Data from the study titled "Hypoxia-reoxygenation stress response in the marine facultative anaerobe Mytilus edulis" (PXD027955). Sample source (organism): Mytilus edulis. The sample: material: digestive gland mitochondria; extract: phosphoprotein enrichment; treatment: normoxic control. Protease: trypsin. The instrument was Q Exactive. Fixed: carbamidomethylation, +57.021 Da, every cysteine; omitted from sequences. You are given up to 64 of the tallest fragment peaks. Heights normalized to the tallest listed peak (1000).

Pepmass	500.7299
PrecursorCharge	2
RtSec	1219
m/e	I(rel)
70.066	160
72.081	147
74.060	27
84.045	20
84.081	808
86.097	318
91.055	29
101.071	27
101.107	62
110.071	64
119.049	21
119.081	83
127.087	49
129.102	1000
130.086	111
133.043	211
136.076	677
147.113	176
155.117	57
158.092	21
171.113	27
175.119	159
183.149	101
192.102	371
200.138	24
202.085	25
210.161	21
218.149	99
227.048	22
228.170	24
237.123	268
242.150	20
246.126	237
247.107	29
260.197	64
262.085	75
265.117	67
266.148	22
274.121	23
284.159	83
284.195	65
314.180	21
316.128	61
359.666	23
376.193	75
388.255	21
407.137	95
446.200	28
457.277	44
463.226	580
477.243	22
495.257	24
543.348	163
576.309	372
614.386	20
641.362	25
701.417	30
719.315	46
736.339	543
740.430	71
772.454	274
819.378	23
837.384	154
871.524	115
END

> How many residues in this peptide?
Number of residues: 8.

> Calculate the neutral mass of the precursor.
M = (m/z − 1.00728) × 2 = 999.445 Da.

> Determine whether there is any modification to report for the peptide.
No reportable modification.

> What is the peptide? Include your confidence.
YTCISSNR
Confidence in the match: very high
Alternative assignments: n/a

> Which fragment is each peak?
175.119 -> y1 | 376.193 -> y3 | 463.226 -> y4 | 576.309 -> y5 | 736.339 -> y6 | 837.384 -> y7 | 265.117 -> b2 | 158.092 -> y1-NH3 | 446.200 -> y4-NH3 | 719.315 -> y6-NH3 | 359.666 -> y6-H2O++ | 819.378 -> y7-H2O | 247.107 -> b2-H2O | 407.137 -> b3-H2O | 237.123 -> a2 | 74.060 -> immonium T | 86.097 -> immonium L/I | 133.043 -> immonium C(cam) | 136.076 -> immonium Y
Looks chimeric with: KVASAPSVIK [z=2] - 147.113 -> y1 | 228.170 -> b2 | 260.197 -> y2 | 457.277 -> b5 | 543.348 -> y5 | 614.386 -> y6 | 641.362 -> b7 | 701.417 -> y7 | 740.430 -> b8 | 772.454 -> y8 | 871.524 -> y9